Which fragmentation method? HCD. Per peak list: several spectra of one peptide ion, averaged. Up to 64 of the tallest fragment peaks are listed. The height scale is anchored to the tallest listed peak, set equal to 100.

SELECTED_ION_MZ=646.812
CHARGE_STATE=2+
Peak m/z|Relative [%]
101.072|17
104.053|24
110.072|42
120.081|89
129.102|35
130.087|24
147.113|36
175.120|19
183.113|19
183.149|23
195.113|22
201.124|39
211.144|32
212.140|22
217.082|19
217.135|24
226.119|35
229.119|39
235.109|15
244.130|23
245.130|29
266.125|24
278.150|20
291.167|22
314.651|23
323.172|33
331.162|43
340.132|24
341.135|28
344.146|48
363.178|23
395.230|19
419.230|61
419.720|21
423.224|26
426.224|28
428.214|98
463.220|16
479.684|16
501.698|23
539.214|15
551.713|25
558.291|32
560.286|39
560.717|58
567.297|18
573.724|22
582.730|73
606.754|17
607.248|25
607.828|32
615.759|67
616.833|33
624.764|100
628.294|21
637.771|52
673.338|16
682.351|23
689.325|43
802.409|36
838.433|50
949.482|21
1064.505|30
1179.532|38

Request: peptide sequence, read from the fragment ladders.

The 2+ precursor ion, m/z 646.812, has neutral mass 1291.609 Da.

y fragments, read from the C-terminus, starting with one water and one proton (19.018):
y1 147.113: +128.095 = K
y3 423.224: +276.111 = possibly E + F
y4 560.286: +137.062 = H
y5 689.325: +129.039 = E
y6 802.409: +113.084 = L/I
y7 949.482: +147.073 = F
y8 1064.505: +115.023 = D
y9 1179.532: +115.027 = D
Whole peptide (MH+) minus the last y ion: 113.08 = L/I

b ladder (N-terminus first), start = proton (1.007):
b2 229.119: +228.112 = possibly D + L/I, or E + V, or M + P
b3 344.146: +115.027 = D

These steps get as far as LDDFLEH[gap 276.111]K, leaving the gaps open. Any L could be I.

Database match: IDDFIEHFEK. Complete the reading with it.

276.111 Da is FE, whose residues add up to 276.111.
Whole peptide: calculated 1291.608 Da, measured 1291.609.

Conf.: 99%
Ions assigned: {"immonium H": 110.07, "immonium F": 120.08, "y1-H2O": 129.10, "y1-NH3": 130.09, "y1": 147.11, "a2": 201.12, "b2": 229.12, "b3": 344.15, "y3": 423.22, "y4": 560.29, "y5": 689.33, "y6": 802.41, "y7": 949.48, "y8": 1064.51, "y9": 1179.53}